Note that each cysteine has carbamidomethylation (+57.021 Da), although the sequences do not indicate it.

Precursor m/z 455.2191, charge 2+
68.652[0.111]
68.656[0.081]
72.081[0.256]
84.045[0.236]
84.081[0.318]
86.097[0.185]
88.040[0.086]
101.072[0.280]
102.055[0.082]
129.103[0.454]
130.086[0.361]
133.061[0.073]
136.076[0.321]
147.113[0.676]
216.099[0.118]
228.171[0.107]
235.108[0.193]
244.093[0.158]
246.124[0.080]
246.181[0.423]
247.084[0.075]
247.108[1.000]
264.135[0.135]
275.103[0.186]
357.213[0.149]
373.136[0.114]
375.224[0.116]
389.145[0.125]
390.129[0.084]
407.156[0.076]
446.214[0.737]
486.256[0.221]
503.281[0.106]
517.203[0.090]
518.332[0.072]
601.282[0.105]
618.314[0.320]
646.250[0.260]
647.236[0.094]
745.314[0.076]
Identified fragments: y1 +K = 147.113 | y2 +V = 246.181 | y3 +E = 375.224 | y4 +Q = 503.281 | y5 +D = 618.314 | b3 +QYD = 407.156 | y1-H2O = 129.103 | y1-NH3 = 130.086 | y2-H2O = 228.171 | y3-H2O = 357.213 | y4-NH3 = 486.256 | y5-NH3 = 601.282 | b2-NH3 = 275.103 | b3-H2O = 389.145 | b3-NH3 = 390.129 | b4-H2O = 517.203 | b5-H2O = 646.250 | b5-NH3 = 647.236 | b6-H2O = 745.314 | a1 = 101.072 | a2 = 264.135 | parent-H2O++ = 446.214 | int(DQ-CO) = 216.099 | int(DQ) = 244.093 | int(DQE) = 373.136 | V immonium = 72.081 | E-H2O immonium = 84.045 | K-NH3 immonium = 84.081 | D immonium = 88.040 | E immonium = 102.055 | Y immonium = 136.076
Assignment: QYDQEVK
Reliability: firm
Modified residues: none; Share of listed intensity explained: 79%; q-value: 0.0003; Stretches of unproven order: Q1-Y2

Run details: In terms of species, the sample is from Staphylococcus aureus. Cytoplasmic protein extracts from cells grown 6 h, trypsin digestion, label-free spectral count nanoLC-MS/MS (TripleTOF 5600 or Q Exactive), in triplicate. The digest was prepared with trypsin.